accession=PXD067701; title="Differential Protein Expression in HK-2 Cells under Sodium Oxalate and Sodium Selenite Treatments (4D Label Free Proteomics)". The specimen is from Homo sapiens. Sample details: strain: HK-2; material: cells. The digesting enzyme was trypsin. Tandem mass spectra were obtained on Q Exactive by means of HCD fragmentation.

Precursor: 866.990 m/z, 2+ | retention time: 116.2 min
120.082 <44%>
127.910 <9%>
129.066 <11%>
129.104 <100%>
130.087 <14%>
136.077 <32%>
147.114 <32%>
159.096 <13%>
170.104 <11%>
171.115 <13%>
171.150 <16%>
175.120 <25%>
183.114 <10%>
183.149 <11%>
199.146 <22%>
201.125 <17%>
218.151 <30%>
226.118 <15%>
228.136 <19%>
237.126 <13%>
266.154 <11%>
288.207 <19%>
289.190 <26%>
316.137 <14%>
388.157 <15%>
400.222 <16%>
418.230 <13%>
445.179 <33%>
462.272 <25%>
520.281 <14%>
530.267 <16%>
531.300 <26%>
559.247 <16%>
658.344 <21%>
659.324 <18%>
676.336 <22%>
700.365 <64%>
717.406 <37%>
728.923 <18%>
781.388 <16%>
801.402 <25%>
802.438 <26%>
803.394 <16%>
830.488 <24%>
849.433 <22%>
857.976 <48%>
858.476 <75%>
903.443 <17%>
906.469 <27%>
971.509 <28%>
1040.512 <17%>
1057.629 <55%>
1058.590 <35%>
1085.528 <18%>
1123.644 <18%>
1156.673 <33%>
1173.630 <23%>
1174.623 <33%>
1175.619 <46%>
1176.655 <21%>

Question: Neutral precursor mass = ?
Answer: With 1.00728 as the proton mass, (m/z − 1.00728) × 2 = 1731.965 Da.

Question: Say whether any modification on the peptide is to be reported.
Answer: Nope.

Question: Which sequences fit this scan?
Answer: {"EFGDKVNLLSVLEAAK": "99%"}

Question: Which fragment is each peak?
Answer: 120.082 (immonium F), 129.104 (y1-H2O), 130.087 (y1-NH3), 147.114 (y1), 201.125 (y2-NH3), 218.151 (y2), 289.190 (y3), 400.222 (y4-H2O), 418.230 (y4), 559.247 (b5-H2O), 676.336 (b6), 717.406 (y7), 728.923 (y14++), 830.488 (y8), 857.976 (precursor-H2O++), 858.476 (precursor-NH3++), 903.443 (b8), 1057.629 (y10), 1156.673 (y11)

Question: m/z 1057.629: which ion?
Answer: m/z 1057.629 = y10; the last 10 residues (NLLSVLEAAK), charge 1+.